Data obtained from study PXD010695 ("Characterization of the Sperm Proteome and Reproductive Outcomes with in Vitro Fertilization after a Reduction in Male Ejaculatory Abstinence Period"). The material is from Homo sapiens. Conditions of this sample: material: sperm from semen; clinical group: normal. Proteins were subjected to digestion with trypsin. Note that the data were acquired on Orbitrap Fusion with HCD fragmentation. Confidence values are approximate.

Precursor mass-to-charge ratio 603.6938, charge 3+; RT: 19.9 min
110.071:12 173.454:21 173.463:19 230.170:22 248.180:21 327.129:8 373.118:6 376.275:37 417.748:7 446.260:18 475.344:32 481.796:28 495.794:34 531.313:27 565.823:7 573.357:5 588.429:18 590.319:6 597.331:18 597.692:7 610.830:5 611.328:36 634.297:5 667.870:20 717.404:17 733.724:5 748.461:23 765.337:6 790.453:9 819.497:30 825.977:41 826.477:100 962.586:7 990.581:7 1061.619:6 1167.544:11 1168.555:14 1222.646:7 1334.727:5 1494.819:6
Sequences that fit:
  (tmt)-K(tmt)C(cam)SGVAC(cam)LVK(tmt): confident, 99%
Modified residues: a TMT 6/10/11-plex tag on the N-terminus, a TMT 6/10/11-plex tag on K1, carbamidomethylation on C2, carbamidomethylation on C7 and a TMT 6/10/11-plex tag on K10; Molecular formula: C70[13C]12H144N17[15N]3O20S2; Matched intensity: 50%; Cleavages seen: 8 of 9; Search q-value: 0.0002; Observed mass: 1808.060 Da; Residues the ladder does not order: C2-S3
Peaks accounted for:
110.071 12 ?
173.454 21 ?
173.463 19 ?
230.170 22 cleaved tag
248.180 21 ?
327.129 8 ?
373.118 6 ?
376.275 37 y1
417.748 7 b3++
446.260 18 b4++
475.344 32 y2
481.796 28 ?
495.794 34 b5++
531.313 27 b6++
565.823 7 ?
573.357 5 ?
588.429 18 y3
590.319 6 ?
597.331 18 ?
597.692 7 precursor-H2O+++
610.830 5 ?
611.328 36 b7++
634.297 5 ?
667.870 20 b8++
717.404 17 b9++
733.724 5 ?
748.461 23 y4
765.337 6 ?
790.453 9 ?
819.497 30 y5
825.977 41 ?
826.477 100 ?
962.586 7 a5
990.581 7 b5
1061.619 6 b6
1167.544 11 ?
1168.555 14 ?
1222.646 7 y9
1334.727 5 b8
1494.819 6 ?